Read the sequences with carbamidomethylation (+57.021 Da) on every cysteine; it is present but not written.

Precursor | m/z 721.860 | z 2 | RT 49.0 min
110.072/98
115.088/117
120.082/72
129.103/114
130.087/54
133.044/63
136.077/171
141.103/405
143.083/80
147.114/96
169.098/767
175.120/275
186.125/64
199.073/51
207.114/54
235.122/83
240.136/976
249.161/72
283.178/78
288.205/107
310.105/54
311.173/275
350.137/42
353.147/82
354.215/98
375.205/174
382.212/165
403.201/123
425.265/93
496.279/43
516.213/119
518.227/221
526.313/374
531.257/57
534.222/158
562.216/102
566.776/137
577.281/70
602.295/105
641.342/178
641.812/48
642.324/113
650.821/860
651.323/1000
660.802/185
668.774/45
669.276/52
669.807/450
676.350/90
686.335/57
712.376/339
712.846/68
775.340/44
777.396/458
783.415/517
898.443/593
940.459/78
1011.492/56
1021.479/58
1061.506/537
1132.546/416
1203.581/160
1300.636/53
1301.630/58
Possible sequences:
1) AAPAAYDAADTHLR (0.99)
PTMs: none | Elemental formula: C62H95N19O21 | Explained intensity: 75% | Protein: Guanidinoacetate N-methyltransferase (GAMT, Q14353) | Measured neutral mass: 1441.705 Da
Peak labels: 651.32 (y12++ 13C); 240.14 (b3+); 650.82 (y12++); 169.10 (int. AP); 898.44 (y8+); 1061.51 (y9+); 783.42 (y7+); 1132.55 (y10+); 141.10 (int. AP-CO); 526.31 (y4+); 712.38 (y6+); 175.12 (y1+); 311.17 (b4+); 518.23 (int. PAAYD); 641.34 (y5+); 136.08 (immonium Y); 382.21 (b5+); 1203.58 (y11+); 566.78 (y10++); 403.20 (int. PAAY); 115.09 (a2+); 288.21 (y2+); 602.30 (y11++); 354.22 (a5+); 110.07 (immonium H); 425.27 (y3+); 143.08 (b2+); 283.18 (a4+); 1301.63 (y12+ 13C); 531.26 (y9++); 686.34 (y13++); 1300.64 (y12+); 641.81 (y12-H2O++); 350.14 (int. AYD)

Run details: Sample origin: Homo sapiens. Recorded for this sample: method: Q Exactive, LC-MS/MS. Fragmentation was carried out by HCD.